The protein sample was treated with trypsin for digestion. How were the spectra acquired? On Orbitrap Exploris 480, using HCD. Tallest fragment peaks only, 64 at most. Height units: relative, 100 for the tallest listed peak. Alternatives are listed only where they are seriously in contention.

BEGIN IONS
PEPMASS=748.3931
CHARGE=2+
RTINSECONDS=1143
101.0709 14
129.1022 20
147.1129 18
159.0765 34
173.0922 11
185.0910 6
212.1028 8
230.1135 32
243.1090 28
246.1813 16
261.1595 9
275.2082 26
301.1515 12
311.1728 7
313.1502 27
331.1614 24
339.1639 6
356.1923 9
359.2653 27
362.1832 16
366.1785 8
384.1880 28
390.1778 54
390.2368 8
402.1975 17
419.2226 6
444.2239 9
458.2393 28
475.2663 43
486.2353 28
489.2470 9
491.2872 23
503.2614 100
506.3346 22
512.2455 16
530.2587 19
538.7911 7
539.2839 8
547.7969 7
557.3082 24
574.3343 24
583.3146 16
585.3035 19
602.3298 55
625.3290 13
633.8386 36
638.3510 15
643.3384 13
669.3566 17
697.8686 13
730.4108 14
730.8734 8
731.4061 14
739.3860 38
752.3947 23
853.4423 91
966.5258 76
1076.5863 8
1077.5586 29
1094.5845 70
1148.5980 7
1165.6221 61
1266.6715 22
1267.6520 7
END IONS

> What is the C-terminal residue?
The residue is lysine (K).

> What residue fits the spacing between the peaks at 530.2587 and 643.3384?
For a gap of 113.0797, the match is leucine or isoleucine (L/I), with residue mass 113.0841.

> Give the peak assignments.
{"147.1129": "y1", "275.2082": "y2", "390.2368": "y3", "491.2872": "y4", "638.3510": "y5", "752.3947": "y6", "853.4423": "y7", "966.5258": "y8", "1094.5845": "y9", "547.7969": "y9(2+)", "1165.6221": "y10", "583.3146": "y10(2+)", "1266.6715": "y11", "633.8386": "y11(2+)", "669.3566": "y12(2+)", "697.8686": "y13(2+)", "159.0765": "b2", "230.1135": "b3", "331.1614": "b4", "402.1975": "b5", "530.2587": "b6", "643.3384": "b7", "129.1022": "y1-18", "1077.5586": "y9-17", "538.7911": "y9-18(2+)", "539.2839": "y9-17(2+)", "1148.5980": "y10-17", "212.1028": "b3-18", "313.1502": "b4-18", "384.1880": "b5-18", "512.2455": "b6-18", "625.3290": "b7-18", "739.3860": "parent-18(2+)", "173.0922": "AT internal", "301.1515": "TAQ internal", "101.0709": "Q immonium"}

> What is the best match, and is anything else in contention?
TGATAQITNFTDKK, 99%

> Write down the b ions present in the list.
b2, b3, b4, b5, b6 and b7.

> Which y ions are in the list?
y1, y2, y3, y4, y5, y6, y7, y8, y9, y10, y11, y12 and y13.

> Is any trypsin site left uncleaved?
Yes; the enzyme missed 1, after K13.

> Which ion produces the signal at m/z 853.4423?
The ion y7 gives the peak at m/z 853.4423; it corresponds to the last 7 residues (TNFTDKK), charge 1+.